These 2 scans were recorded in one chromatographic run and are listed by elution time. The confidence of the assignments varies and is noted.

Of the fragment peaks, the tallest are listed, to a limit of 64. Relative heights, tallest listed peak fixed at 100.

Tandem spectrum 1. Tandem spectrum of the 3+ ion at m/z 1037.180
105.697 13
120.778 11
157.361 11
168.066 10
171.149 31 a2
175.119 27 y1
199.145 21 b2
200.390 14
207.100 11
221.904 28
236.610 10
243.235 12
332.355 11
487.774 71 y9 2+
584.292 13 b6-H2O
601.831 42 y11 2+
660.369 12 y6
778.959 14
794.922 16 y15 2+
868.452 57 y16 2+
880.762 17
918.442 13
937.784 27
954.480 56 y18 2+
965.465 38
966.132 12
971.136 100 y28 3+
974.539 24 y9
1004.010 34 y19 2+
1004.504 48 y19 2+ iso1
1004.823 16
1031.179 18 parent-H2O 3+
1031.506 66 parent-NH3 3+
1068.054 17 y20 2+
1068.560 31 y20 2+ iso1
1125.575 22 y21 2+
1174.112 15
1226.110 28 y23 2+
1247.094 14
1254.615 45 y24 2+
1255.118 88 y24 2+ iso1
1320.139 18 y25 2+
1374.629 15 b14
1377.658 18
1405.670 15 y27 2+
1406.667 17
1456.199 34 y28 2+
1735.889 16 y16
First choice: VVTGNMGSNDKVGDFVATDLDTGRPSTTVR
Match probability: 99%

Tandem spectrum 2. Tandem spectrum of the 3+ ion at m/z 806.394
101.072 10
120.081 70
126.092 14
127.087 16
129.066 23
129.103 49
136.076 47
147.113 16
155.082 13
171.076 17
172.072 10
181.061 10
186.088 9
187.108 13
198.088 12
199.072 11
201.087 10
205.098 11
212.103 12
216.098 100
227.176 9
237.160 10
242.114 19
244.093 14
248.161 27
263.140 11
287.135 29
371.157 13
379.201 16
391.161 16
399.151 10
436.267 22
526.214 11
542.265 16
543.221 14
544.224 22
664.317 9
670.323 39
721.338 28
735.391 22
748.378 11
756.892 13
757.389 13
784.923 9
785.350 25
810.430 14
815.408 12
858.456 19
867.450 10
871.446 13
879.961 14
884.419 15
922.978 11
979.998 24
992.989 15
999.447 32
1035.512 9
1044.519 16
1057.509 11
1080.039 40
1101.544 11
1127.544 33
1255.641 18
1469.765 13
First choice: none found

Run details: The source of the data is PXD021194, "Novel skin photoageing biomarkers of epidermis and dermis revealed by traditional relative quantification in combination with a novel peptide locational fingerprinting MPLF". organism=Homo sapiens. Recorded for this sample: material: skin epidermis. The protein sample was treated with trypsin for digestion. MS/MS on Q Exactive, fragmentation by HCD.